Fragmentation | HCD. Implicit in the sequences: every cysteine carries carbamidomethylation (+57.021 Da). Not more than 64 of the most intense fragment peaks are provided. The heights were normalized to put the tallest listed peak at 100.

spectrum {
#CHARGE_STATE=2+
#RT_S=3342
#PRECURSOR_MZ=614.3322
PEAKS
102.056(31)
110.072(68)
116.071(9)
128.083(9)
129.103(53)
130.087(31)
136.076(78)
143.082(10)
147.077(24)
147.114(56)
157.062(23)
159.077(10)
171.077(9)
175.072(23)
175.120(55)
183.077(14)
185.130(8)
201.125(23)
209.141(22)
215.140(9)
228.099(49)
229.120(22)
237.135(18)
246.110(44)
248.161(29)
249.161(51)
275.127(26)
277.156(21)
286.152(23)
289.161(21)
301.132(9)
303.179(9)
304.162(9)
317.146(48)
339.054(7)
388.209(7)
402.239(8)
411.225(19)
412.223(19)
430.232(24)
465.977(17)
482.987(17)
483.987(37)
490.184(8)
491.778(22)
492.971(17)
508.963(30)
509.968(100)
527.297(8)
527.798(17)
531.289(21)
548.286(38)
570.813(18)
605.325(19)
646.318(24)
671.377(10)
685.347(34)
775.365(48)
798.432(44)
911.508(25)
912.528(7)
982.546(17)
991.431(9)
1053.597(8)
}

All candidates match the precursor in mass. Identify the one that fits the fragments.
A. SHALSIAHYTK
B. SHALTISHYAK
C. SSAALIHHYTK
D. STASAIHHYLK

(C)
Match counts for b and y ions: 5 for A, 2 for B, 16 for C and 2 for D.

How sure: firm, 99%
Peak assignments: 110.072 = Imm-H | 129.103 = y1-H2O | 130.087 = y1-NH3 | 136.076 = Imm-Y | 143.082 = internal AA | 147.077 = a2 | 147.114 = y1 | 157.062 = b2-H2O | 159.077 = internal SA | 175.072 = b2 | 185.130 = internal AL | 228.099 = b3-H2O | 246.110 = b3 | 248.161 = y2 | 275.127 = internal HH | 301.132 = internal HY | 317.146 = b4 | 388.209 = internal IHH | 402.239 = a5 | 411.225 = y3 | 412.223 = b5-H2O | 430.232 = b5 | 491.778 = y8++ | 527.297 = y9++ | 548.286 = y4 | 570.813 = y10++ | 605.325 = parent-H2O++ | 685.347 = y5 | 798.432 = y6 | 911.508 = y7 | 982.546 = y8 | 1053.597 = y9